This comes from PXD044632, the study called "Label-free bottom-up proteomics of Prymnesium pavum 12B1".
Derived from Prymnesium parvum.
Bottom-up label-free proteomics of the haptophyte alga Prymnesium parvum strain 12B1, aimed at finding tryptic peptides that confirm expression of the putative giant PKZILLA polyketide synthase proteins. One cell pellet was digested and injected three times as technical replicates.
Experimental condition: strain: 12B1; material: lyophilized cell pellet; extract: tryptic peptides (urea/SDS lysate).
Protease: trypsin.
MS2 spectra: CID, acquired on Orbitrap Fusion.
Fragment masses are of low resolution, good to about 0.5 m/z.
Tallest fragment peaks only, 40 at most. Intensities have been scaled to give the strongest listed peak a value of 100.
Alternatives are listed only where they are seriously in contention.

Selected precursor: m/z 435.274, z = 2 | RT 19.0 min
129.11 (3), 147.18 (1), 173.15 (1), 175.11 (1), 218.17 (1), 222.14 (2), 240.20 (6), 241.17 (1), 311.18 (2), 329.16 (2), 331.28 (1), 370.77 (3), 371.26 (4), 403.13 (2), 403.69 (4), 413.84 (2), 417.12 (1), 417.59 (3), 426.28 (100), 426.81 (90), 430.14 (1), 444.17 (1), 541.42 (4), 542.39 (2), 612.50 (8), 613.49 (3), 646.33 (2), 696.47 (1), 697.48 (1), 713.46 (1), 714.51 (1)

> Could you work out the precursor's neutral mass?
From (m/z − 1.00728) × 2 we get 868.533 Da.

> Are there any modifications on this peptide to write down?
Nope.

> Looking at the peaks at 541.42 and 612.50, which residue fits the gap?
Spacing 71.08 -> alanine (A), residue mass 71.04.

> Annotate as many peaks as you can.
541.42 -> y5, 612.50 -> y6, 370.77 -> y7 2+, 129.11 -> y1-H2O, 240.20 -> b2-H2O, 542.39 -> y5 isotope, 613.49 -> y6 isotope

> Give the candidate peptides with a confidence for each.
EKAPLLAK [very high]

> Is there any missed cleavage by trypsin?
Yes, 1; the enzyme did not cut after K2.

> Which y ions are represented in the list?
y5, y6 and y7.

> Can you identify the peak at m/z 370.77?
That peak, m/z 370.77, is y7 2+: the last 7 residues (KAPLLAK), charge 2+.